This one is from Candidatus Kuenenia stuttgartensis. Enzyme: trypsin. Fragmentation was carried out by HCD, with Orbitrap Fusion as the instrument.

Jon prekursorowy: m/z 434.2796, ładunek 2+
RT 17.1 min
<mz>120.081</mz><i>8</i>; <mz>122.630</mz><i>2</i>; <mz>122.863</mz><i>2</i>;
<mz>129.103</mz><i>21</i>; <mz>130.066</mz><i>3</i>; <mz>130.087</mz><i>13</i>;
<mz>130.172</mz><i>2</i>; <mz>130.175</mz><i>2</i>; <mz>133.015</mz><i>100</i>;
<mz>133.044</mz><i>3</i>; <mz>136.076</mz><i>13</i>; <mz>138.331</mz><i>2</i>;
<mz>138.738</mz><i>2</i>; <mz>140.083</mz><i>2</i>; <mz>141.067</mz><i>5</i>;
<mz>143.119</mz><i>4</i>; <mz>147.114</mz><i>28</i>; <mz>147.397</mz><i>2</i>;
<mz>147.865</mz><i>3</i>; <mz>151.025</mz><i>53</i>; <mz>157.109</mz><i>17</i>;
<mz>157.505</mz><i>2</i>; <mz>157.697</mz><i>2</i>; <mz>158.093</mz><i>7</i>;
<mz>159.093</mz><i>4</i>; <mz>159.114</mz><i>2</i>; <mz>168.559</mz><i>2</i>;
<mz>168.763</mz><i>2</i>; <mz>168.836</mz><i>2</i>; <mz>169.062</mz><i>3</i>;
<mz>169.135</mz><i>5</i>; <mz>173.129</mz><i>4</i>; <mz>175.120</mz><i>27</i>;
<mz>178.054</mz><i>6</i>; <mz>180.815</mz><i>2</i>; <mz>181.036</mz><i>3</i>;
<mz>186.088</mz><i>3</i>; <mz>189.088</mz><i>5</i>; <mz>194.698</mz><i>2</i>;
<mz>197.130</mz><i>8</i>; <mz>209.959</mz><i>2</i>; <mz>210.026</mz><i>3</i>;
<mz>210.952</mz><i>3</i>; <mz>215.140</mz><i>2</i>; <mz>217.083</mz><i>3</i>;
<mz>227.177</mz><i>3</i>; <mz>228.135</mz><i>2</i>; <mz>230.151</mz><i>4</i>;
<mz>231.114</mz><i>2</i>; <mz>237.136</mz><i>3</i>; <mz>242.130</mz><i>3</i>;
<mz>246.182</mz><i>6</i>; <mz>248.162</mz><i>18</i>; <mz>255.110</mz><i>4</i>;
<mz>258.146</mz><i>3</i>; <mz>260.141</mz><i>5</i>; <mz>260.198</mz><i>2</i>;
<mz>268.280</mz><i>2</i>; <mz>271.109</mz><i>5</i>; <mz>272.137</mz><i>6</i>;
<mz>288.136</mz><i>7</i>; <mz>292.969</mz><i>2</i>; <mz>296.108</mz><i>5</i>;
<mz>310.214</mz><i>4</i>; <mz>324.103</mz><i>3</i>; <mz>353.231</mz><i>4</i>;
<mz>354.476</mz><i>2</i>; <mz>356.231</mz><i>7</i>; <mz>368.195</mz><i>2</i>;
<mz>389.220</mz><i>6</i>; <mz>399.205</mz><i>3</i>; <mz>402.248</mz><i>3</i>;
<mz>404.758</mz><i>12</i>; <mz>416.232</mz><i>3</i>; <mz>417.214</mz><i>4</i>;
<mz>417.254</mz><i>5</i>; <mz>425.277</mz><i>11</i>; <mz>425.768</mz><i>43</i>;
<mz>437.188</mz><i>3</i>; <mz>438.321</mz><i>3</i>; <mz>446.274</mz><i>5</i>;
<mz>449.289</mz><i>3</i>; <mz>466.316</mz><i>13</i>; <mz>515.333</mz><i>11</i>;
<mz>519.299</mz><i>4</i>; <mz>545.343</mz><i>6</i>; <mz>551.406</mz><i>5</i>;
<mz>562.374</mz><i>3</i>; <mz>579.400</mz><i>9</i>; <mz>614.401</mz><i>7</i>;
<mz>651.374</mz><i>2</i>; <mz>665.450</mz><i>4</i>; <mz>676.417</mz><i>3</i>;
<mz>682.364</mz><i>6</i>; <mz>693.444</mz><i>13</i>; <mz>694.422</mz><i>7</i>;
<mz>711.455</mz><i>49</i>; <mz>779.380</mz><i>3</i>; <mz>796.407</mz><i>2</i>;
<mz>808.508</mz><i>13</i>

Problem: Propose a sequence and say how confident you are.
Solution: RPVLLNR, probability 0.99

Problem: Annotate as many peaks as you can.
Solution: 157.109 y1-H2O, 158.093 y1-NH3, 175.120 y1, 237.136 b2-NH3, 272.137 y2-NH3, 310.214 internal PVL, 353.231 b3, 356.231 y6²⁺, 402.248 y3, 425.277 prec-H2O²⁺, 425.768 prec-NH3²⁺, 438.321 a4, 449.289 b4-NH3, 466.316 b4, 515.333 y4, 551.406 a5, 562.374 b5-NH3, 579.400 b5, 614.401 y5, 665.450 a6, 676.417 b6-NH3, 693.444 b6, 694.422 y6-NH3, 711.455 y6

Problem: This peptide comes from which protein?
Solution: DNA-directed RNA polymerase subunit beta' (rpoC, Q1Q127, Kuenenia stuttgartiensis), residues 415 to 421.

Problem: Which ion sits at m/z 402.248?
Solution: Peak m/z 402.248 -> y3: the last 3 residues (LNR), charge 1+.

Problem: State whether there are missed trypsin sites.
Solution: None were missed.

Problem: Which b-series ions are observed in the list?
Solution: b3, b4, b5 and b6.